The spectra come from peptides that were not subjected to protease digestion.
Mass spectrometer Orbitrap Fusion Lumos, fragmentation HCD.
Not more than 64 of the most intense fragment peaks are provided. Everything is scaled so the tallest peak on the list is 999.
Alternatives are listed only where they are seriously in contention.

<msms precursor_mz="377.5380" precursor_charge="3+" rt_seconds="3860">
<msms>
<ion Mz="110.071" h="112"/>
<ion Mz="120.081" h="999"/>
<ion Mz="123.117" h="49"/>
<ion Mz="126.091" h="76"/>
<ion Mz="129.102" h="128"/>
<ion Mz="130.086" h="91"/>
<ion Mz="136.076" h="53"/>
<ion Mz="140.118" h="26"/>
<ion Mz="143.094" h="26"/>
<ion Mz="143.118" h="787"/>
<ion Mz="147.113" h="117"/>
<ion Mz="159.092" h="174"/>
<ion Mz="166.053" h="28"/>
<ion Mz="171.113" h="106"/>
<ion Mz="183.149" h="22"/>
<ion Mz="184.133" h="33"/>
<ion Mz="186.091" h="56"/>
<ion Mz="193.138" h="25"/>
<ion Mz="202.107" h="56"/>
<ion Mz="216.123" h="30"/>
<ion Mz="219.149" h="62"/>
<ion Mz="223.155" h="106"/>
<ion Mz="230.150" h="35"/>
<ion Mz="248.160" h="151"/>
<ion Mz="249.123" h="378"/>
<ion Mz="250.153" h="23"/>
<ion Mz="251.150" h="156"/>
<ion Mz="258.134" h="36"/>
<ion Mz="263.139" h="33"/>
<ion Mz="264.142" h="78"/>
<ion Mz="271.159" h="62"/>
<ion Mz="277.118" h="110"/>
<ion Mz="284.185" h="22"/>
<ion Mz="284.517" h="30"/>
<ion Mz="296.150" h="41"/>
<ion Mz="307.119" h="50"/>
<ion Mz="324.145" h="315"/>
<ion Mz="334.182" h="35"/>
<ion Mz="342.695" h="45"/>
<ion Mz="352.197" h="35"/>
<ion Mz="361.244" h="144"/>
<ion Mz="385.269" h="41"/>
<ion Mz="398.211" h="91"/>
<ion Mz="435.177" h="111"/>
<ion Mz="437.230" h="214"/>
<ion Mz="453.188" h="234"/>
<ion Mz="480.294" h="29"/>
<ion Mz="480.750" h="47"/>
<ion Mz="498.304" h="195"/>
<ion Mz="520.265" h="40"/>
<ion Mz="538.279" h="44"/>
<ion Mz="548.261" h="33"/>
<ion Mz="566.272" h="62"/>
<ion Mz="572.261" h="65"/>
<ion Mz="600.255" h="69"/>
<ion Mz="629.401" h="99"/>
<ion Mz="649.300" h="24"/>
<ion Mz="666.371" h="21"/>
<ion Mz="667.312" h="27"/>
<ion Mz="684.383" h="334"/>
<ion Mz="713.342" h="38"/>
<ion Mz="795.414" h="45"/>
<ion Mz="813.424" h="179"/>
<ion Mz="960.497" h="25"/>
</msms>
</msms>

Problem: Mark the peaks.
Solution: 147.11 -> y1 +K | 248.16 -> y2 +T | 361.24 -> y3 +I | 498.30 -> y4 +H | 684.38 -> y5 +W | 342.70 -> y5^2 | 813.42 -> y6 +E | 960.50 -> y7 +F | 480.75 -> y7^2 | 171.11 -> b2 +AV | 129.10 -> y1-H2O | 130.09 -> y1-NH3 | 230.15 -> y2-H2O | 480.29 -> y4-H2O | 666.37 -> y5-H2O | 334.18 -> y5-NH3^2 | 795.41 -> y6-H2O | 398.21 -> y6-H2O^2 | 143.12 -> a2 | 223.16 -> int HI-CO | 249.12 -> int FE-CO | 251.15 -> int HI | 277.12 -> int FE | 296.15 -> int WH-CO | 324.15 -> int WH | 352.20 -> int HIT | 435.18 -> int EWH-H2O | 437.23 -> int WHI | 453.19 -> int EWH | 538.28 -> int WHIT | 566.27 -> int EWHI | 600.26 -> int FEWH | 110.07 -> Imm-H | 120.08 -> Imm-F | 159.09 -> Imm-W

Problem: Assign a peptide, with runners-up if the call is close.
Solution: AVFEWHITK
ID confidence: very strong
Next best: n/a

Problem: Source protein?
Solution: Peroxisomal multifunctional enzyme type 2 (HSD17B4, P51659), residues 648 to 656.

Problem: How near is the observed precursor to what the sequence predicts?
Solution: Error +0.1 ppm vs. calculated m/z 377.5380.

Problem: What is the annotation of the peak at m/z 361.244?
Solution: m/z 361.244 represents y3, namely the last 3 residues (ITK), charge 1+.

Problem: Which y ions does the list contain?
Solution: y1, y2, y3, y4, y5, y6 and y7.